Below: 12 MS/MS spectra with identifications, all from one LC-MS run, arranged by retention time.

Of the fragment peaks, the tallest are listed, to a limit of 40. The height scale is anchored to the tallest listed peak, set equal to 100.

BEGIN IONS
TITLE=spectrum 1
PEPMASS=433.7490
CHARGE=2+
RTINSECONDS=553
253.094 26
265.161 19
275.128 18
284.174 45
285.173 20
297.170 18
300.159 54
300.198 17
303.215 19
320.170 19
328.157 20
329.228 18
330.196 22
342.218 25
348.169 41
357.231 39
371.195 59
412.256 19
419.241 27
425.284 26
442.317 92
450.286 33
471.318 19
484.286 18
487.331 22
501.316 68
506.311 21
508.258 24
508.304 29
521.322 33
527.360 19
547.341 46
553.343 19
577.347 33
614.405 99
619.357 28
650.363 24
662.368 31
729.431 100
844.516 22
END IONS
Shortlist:
* HDIAALAR, firm
Precursor error: +7.4 ppm | Explained intensity: 39% | Bond coverage: 4 of 7 | Species: Hordeum vulgare
Fragment annotation:
253.09  b2
300.16  int. DIA
342.22  y3-NH3
348.17  b3-H2O
371.20  int. DIAA
484.29  y5-NH3
501.32  y5
508.26  b5
614.41  y6
729.43  y7

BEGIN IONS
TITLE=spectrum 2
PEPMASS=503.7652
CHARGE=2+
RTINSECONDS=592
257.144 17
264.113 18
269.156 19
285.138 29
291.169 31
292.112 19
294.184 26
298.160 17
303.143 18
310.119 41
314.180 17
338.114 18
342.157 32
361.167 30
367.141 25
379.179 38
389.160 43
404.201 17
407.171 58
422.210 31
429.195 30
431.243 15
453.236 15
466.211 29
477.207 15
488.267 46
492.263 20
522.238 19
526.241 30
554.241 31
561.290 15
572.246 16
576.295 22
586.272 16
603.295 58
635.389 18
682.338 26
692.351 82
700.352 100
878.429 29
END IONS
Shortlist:
* KWGGGVMGSK, good
Precursor error: +9.2 ppm | Explained intensity: 18% | Bond coverage: 4 of 9 | Species: Hordeum vulgare
Fragment annotation:
291.17  y3
298.16  b2-NH3
404.20  y4-H2O
422.21  y4
692.35  y8
878.43  y9

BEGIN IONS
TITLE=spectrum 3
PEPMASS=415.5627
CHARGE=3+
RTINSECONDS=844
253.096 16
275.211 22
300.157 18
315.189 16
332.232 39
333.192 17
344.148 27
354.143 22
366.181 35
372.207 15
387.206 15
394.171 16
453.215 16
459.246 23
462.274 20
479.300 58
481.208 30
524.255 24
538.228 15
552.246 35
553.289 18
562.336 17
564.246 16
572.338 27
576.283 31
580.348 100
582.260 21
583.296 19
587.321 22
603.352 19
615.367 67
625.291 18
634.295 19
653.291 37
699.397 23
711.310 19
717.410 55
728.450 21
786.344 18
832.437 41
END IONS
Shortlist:
* LADLDHTFGKK, firm
Precursor error: +8.2 ppm | Explained intensity: 48% | Bond coverage: 7 of 10 | Species: Hordeum vulgare
Fragment annotation:
275.21  y2
300.16  b3
332.23  y3
333.19  int. FGK
344.15  int. DLD
354.14  int. DHT
366.18  int. LDH
462.27  y4-NH3
479.30  y4
481.21  int. DLDH
562.34  y5-H2O
580.35  y5
699.40  y6-H2O
717.41  y6
832.44  y7

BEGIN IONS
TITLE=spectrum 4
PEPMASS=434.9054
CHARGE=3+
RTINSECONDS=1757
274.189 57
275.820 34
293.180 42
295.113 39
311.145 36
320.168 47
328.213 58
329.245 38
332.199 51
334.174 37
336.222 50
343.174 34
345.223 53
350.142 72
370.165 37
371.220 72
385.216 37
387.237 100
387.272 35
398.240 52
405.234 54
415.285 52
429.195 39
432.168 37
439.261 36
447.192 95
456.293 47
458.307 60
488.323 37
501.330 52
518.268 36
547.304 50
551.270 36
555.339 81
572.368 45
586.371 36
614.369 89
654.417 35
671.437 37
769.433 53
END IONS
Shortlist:
* AGGPSFDVALGRR, good
Precursor error: +7.9 ppm | Explained intensity: 26% | Bond coverage: 3 of 12
Fragment annotation:
336.22  y6++
371.22  y3-NH3
447.19  int. PSFD
501.33  y4
555.34  y5-NH3
572.37  y5
654.42  y6-NH3
671.44  y6
769.43  y7-NH3

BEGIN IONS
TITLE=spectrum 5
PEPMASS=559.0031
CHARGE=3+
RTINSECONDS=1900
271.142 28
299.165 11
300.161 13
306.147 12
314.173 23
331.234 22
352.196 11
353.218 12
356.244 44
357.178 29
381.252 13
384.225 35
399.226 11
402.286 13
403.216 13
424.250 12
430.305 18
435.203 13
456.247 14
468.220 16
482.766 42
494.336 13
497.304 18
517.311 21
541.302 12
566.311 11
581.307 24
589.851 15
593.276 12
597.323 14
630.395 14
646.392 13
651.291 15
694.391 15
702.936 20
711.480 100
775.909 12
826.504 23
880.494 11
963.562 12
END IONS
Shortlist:
* AAQLLSKHDPAIVLAK, good
Precursor error: +2.8 ppm | Explained intensity: 55% | Bond coverage: 8 of 15 | Species: Hordeum vulgare
Fragment annotation:
271.14  b3
331.23  y3
356.24  y7++
381.25  int. PAIV
384.23  b4
430.31  y4
468.22  int. SKHD
482.77  b9++
494.34  int. PAIVL
497.30  b5
589.85  y11++
646.39  y12++
702.94  y13++
711.48  y7
826.50  y8
963.56  y9

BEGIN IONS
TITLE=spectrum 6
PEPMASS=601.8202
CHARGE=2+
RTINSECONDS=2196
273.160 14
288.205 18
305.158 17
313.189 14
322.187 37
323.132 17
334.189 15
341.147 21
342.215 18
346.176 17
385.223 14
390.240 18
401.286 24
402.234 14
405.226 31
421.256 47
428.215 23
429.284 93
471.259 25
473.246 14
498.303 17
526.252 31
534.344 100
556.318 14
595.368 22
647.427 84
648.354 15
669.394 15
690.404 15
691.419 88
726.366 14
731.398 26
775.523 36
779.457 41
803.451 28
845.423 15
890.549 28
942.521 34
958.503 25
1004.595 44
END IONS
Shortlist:
* IMLDWDPKGK, good
Precursor error: +7.7 ppm | Explained intensity: 12% | Bond coverage: 4 of 9
Fragment annotation:
429.28  y4
473.25  b4
845.42  y7
958.50  y8

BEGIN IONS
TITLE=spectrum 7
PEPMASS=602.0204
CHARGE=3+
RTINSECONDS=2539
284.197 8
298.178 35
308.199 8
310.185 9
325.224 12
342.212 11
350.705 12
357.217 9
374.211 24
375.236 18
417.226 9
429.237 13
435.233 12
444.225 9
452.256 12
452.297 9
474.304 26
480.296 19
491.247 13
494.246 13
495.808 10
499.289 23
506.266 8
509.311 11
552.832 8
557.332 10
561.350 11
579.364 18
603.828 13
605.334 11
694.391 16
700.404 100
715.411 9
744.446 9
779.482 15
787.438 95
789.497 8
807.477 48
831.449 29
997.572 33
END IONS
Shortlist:
* LDVTKLHPLSPEVISR, good
Precursor error: +7.7 ppm | Explained intensity: 62% | Bond coverage: 7 of 15
Fragment annotation:
298.18  int. PLS
350.71  y6++
375.24  y3
429.24  b4
474.30  y4
480.30  int. TKLH
499.29  y9++
509.31  b9++
552.83  b10++
557.33  b5
700.40  y6
715.41  b13++
779.48  a7
787.44  y7
807.48  b7
997.57  y9

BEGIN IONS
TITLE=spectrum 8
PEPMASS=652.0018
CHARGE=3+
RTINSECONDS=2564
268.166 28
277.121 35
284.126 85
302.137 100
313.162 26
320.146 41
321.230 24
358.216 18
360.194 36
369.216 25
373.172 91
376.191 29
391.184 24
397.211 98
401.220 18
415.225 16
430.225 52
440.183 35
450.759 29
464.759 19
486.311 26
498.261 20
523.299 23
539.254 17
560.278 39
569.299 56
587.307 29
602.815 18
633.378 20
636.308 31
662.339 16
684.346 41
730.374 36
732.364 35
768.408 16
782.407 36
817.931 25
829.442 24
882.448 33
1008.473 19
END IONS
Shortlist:
* RLC(cam)GKDVVFEYPVAETA, firm
Precursor error: +8.7 ppm | Explained intensity: 71% | Bond coverage: 9 of 16 | Species: Hordeum vulgare
Fragment annotation:
268.17  int. PVA
277.12  int. FE
302.14  y3-H2O
320.15  y3
360.19  int. YPV
373.17  y4-H2O
376.19  int. VFE
391.18  y4
397.21  int. PVAE
415.23  b7++
430.23  b3
440.18  int. FEY
464.76  b8++
498.26  int. PVAET
539.25  int. VFEY
569.30  y6-H2O
587.31  y6
602.82  b10++
684.35  b11++
730.37  b6
732.36  y7-H2O
782.41  b13++
817.93  b14++
829.44  b7
882.45  b15++
1008.47  y9-H2O

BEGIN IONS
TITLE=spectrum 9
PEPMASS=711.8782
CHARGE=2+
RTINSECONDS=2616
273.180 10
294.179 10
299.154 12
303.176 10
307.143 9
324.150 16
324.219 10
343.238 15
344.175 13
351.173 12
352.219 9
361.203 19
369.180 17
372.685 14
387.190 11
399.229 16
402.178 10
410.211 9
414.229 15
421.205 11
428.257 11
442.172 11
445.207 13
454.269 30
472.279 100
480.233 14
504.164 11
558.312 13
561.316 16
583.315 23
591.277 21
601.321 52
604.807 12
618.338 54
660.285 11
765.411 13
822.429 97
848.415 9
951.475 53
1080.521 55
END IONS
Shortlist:
* TIKEEGFGSLWR, firm
Precursor error: +8.1 ppm | Explained intensity: 67% | Bond coverage: 8 of 11 | Species: Hordeum vulgare
Fragment annotation:
343.24  b3
344.18  y2-NH3
361.20  y2
369.18  int. KEE-H2O
387.19  int. KEE
454.27  b4-H2O
472.28  b4
561.32  y4
583.32  b5-H2O
601.32  b5
604.81  y10++
618.34  y5
765.41  y6
822.43  y7
951.48  y8
1080.52  y9

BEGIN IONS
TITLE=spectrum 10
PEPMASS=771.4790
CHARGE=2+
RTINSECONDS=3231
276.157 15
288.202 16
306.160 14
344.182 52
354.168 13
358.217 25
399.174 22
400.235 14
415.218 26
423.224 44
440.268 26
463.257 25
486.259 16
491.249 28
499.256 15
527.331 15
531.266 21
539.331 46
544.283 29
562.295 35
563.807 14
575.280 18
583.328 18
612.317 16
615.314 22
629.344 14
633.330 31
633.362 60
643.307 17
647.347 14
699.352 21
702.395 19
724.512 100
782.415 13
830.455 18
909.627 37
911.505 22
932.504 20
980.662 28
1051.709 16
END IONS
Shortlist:
* TLEFAAGKPLLLLR, good
Precursor error: +6.1 ppm | Explained intensity: 41% | Bond coverage: 6 of 13 | Species: Hordeum vulgare
Fragment annotation:
288.20  y2
344.18  b3
463.26  a4
491.25  b4
544.28  b5-H2O
562.30  b5
615.31  b6-H2O
633.33  b6
724.51  y6
909.63  y8
980.66  y9
1051.71  y10

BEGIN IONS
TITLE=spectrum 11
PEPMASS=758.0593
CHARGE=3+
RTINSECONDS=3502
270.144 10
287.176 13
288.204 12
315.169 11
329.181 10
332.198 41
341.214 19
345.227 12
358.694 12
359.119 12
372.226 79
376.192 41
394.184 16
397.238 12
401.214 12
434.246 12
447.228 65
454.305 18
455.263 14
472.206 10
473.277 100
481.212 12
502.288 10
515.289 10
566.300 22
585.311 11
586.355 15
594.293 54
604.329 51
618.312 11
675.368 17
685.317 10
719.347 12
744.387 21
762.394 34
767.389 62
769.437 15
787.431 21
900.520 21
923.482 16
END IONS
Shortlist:
* AFLDFLDQDVGKGVYMQAVR, good
Precursor error: +8.9 ppm | Explained intensity: 55% | Bond coverage: 8 of 19 | Species: Hordeum vulgare
Fragment annotation:
332.20  b3
345.23  y3
359.12  int. DQD
376.19  int. FLD
394.18  int. VYM
447.23  b4
472.21  int. LDQD
473.28  y4
566.30  a5
594.29  b5
604.33  y5
744.39  b14-H2O++
767.39  y6
923.48  y8

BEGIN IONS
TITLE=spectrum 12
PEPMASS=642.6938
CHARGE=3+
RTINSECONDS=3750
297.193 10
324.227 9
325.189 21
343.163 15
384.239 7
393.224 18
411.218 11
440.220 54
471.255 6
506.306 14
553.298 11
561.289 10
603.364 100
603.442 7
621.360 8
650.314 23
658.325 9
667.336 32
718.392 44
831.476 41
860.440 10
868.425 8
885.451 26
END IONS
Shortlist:
* FAPNIDLNPLIDPLFAR, good
Precursor error: +9.6 ppm | Explained intensity: 75% | Bond coverage: 7 of 16
Fragment annotation:
324.23  int. PLI
325.19  int. PNI
343.16  int. NID
393.22  y3
440.22  int. PNID
506.31  y4
553.30  int. PNIDL
603.36  y5
658.33  b6
718.39  y6
831.48  y7
868.43  b8-NH3
885.45  b8

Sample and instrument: The sample under study is from Hordeum vulgare. Recorded for this sample: strain: Morex. Cleavage enzyme: trypsin. Instrument = maXis.